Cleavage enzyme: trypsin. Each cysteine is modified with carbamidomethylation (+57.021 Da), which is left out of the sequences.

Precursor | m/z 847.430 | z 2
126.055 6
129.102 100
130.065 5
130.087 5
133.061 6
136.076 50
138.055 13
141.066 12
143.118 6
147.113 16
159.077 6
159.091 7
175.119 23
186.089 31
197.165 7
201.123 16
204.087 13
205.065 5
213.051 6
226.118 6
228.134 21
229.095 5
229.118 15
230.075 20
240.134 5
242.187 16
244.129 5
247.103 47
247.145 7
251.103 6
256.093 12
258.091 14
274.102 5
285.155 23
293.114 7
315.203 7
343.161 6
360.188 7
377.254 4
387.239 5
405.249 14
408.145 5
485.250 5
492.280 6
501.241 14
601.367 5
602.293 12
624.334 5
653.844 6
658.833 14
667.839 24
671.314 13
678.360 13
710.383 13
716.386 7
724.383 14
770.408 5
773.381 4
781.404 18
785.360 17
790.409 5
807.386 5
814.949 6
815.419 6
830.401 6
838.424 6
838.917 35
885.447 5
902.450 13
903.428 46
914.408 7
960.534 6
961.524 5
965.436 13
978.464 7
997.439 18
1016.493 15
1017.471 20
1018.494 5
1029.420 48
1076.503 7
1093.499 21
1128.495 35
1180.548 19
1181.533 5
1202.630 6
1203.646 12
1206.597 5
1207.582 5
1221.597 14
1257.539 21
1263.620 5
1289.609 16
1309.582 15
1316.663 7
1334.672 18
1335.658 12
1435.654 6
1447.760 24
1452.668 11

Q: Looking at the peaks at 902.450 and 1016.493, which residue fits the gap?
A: With a residue mass of 114.043, asparagine (N) matches the gap of 114.043.

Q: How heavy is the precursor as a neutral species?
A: Result 1692.845 Da; calc: (m/z − 1.00728) × 2.

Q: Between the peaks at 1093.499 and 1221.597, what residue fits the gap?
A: The peaks are 128.098 apart, matching lysine (K) with residue mass 128.095.

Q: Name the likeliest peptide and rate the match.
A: KLYSWNGEDKLINN (confidence 99%)

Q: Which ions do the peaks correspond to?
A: y1 (133.06), Y immonium (136.08), W immonium (159.09), y2-H2O (229.10), y2-NH3 (230.08), b2 (242.19), y2 (247.10), y3-NH3 (343.16), y3 (360.19), a3 (377.25), b3-H2O (387.24), b3 (405.25), b4 (492.28), y5 (601.37), b10-H2O++ (602.29), b11-H2O++ (658.83), b11++ (667.84), b5 (678.36), y6 (716.39), b12++ (724.38), b13++ (781.40), prec-H2O++ (838.42), prec-NH3++ (838.92), y8 (902.45), b8 (978.46), y9 (1016.49), b9 (1093.50), b10 (1221.60), y11 (1289.61), b11-H2O (1316.66), b11 (1334.67), y12-NH3 (1435.65), b12 (1447.76), y12 (1452.67)
Probable second peptide in the scan: GTDYEVDENGEFYR/2 at m/z 847.35, with b2 (159.08), y1 (175.12), b3 (274.10), y3 (485.25), y5 (671.31), y6 (785.36), y8 (1029.42), y9 (1128.50), y10 (1257.54)